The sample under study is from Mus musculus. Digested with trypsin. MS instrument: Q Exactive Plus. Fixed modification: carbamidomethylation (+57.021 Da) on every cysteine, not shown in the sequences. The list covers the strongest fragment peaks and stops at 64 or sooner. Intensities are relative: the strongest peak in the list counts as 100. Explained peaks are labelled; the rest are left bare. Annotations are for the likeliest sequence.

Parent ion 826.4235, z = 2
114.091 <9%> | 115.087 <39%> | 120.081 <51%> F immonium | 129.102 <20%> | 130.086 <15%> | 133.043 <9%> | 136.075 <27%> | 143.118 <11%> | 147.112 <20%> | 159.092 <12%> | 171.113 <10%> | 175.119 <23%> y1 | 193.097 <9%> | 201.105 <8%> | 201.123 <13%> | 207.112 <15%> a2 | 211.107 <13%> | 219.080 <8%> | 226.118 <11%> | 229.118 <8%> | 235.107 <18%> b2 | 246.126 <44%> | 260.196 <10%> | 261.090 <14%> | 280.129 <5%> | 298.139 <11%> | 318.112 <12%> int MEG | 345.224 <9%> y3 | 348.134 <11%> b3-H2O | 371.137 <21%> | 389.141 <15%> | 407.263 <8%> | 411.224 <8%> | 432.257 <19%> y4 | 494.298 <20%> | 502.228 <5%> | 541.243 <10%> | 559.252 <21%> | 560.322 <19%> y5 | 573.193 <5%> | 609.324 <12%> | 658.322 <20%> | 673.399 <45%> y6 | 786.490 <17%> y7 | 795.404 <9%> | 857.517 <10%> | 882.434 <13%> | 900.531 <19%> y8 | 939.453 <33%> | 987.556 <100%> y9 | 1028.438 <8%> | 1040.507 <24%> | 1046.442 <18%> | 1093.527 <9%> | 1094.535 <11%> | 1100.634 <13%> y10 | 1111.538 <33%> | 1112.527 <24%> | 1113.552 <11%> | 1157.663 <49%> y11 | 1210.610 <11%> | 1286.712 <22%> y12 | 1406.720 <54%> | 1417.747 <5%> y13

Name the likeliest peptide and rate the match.
FSMEGISNILQSGIR
How sure: almost certain
Not ruled out: none

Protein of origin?
Fasciculation and elongation protein zeta-1 (Fez1, Q8K0X8), residues 315 to 329.

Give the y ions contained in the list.
y1, y3, y4, y5, y6, y7, y8, y9, y10, y11, y12 and y13.

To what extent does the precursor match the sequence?
The mass error is -4.5 ppm, as the calculated m/z is 826.4272.

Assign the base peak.
The m/z 987.556 peak is y9, meaning the last 9 residues (SNILQSGIR), charge 1+.